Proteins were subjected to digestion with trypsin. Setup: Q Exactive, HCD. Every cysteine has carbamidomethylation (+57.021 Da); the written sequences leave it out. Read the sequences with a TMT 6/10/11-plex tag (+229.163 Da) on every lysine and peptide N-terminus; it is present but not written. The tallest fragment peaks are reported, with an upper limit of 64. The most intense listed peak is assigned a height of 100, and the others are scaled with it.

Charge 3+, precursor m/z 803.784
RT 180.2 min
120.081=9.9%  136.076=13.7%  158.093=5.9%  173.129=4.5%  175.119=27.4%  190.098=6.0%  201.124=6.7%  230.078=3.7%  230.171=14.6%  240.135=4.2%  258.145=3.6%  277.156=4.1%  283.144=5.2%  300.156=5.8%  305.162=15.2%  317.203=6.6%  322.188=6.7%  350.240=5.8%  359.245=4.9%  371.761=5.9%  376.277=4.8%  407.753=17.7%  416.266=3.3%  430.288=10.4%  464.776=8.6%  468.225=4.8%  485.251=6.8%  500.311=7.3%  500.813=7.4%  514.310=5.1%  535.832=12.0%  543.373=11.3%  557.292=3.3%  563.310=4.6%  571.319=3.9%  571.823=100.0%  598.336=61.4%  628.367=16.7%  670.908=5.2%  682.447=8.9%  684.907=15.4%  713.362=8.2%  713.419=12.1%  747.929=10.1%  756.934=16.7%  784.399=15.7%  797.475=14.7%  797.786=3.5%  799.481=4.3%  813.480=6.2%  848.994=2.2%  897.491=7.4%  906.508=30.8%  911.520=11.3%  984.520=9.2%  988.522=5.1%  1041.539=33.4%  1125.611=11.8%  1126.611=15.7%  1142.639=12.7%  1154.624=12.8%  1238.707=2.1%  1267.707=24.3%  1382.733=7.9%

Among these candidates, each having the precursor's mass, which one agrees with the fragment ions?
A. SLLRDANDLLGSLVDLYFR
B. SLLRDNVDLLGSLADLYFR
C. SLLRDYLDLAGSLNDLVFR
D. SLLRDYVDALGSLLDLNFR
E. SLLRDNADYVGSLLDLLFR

B.

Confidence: 99%
Identified fragments: 120.081 [immonium F] | 136.076 [immonium Y] | 158.093 [y1-NH3+] | 173.129 [internal-SL-CO] | 175.119 [y1+] | 201.124 [internal-SL] | 230.078 [internal-DN] | 230.171 [tag ion] | 240.135 [internal-LGS-H2O] | 258.145 [internal-LGS] | 277.156 [internal-LY] | 300.156 [internal-LAD] | 305.162 [y2-NH3+] | 317.203 [b1+] | 322.188 [y2+] | 350.240 [b4++] | 407.753 [b5++] | 430.288 [b2+] | 464.776 [b6++] | 468.225 [y3-NH3+] | 485.251 [y3+] | 514.310 [b7++] | 543.373 [b3+] | 563.310 [b8-NH3++] | 571.823 [b8++] | 598.336 [y4+] | 628.367 [b9++] | 682.447 [b4-NH3+] | 684.907 [b10++] | 713.362 [y5+] | 713.419 [b11++] | 747.929 [b12-H2O++] | 756.934 [b12++] | 784.399 [y6+] | 797.475 [b5-NH3+] | 797.786 [p-H2O+++] | 813.480 [b13++] | 848.994 [b14++] | 897.491 [y7+] | 906.508 [b15++] | 911.520 [b6-NH3+] | 984.520 [y8+] | 1041.539 [y9+] | 1125.611 [b8-NH3+] | 1126.611 [b8-NH3+ isotope] | 1142.639 [b8+] | 1154.624 [y10+] | 1238.707 [b9-NH3+] | 1267.707 [y11+] | 1382.733 [y12+]